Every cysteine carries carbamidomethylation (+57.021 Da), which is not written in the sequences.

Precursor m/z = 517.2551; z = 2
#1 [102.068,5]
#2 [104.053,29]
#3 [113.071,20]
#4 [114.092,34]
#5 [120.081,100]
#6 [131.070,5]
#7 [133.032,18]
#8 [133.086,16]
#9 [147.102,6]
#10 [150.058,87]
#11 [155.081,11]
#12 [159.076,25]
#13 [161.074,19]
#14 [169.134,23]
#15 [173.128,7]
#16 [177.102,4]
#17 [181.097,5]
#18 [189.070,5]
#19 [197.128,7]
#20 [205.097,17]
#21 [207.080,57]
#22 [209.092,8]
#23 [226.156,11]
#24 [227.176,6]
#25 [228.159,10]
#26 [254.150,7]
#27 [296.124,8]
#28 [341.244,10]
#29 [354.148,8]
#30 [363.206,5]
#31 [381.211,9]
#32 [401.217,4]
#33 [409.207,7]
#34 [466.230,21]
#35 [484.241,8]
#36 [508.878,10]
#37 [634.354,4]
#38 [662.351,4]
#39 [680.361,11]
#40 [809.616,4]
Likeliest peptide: EPSLGPVFGM
Reliability: 90%
Mods: none; Elemental formula: C47H72N10O14S; Calculated mass: 1032.4950 Da; Precursor error: +0.6 ppm; Matched intensity: 65%; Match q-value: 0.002; Measured neutral mass: 1032.496 Da; Specificity: one end was not made by the enzyme
Explained peaks:
y(1) 150.06
y(2) 207.08
y(3) 354.15
b(5) 484.24
b(7) 680.36
y(2)-H2O 189.07
b(2)-H2O 209.09
b(3)-H2O 296.12
b(4)-H2O 409.21
b(5)-H2O 466.23
b(7)-H2O 662.35
internal-GP 155.08
internal-PV-CO 169.13
internal-FG-CO 177.10
internal-PV 197.13
internal-FG 205.10
internal-GPV 254.15
internal-GPVF 401.22
M immonium 104.05
F immonium 120.08

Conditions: Protease for the digest: trypsin. Fragmentation: HCD; instrument: Q Exactive HF.